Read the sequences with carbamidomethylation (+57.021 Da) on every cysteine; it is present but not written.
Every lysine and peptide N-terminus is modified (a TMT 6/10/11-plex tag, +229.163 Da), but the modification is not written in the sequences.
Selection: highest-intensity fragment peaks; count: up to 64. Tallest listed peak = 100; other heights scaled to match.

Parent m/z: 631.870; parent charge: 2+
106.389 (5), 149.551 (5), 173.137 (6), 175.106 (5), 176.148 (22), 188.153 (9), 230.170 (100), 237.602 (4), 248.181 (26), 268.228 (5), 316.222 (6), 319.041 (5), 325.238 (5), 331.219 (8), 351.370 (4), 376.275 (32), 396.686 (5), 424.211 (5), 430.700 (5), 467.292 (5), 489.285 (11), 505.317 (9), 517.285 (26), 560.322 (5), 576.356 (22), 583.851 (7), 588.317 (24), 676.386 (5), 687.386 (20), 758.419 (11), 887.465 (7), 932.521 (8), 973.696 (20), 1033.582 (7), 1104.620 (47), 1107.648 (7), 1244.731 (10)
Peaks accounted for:
376.28: y1
505.32: y2
576.36: y3
932.52: y7
331.22: b1
517.29: b3
588.32: b4
687.39: b5
758.42: b6
887.47: b7
489.29: a3
560.32: a4
230.17: intact tag
Peptide call: TGEAVAEK - 0.99
Modified residues: only the fixed ones
Elemental formula: C49[13C]8H97N11[15N]2O18
Calculated monoisotopic mass: 1261.7284 Da
Bond coverage: 6 of 7
Source protein: Complement C5 (C5, P01031)
Taxon: Homo sapiens

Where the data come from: This one is from Homo sapiens. The digestion used trypsin. Measurements were performed with Q Exactive as the instrument.